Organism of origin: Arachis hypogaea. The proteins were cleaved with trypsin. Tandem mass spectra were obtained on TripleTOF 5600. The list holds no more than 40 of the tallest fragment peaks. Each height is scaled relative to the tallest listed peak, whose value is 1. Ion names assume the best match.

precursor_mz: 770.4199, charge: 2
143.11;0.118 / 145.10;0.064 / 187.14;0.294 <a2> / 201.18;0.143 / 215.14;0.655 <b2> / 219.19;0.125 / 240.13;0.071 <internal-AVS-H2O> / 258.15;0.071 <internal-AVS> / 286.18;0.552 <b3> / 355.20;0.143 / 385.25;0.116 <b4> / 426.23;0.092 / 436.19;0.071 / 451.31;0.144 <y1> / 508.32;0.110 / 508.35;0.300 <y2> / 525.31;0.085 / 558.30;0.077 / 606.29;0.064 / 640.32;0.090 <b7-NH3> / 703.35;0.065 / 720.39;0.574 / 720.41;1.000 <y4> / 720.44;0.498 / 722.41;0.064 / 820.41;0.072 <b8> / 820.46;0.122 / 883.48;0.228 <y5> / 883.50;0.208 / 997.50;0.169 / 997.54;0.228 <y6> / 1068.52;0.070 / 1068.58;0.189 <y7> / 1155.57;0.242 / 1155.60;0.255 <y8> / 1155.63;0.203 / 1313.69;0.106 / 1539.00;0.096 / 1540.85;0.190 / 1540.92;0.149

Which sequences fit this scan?
TLAVSANYPDGK(+304.21) - 0.99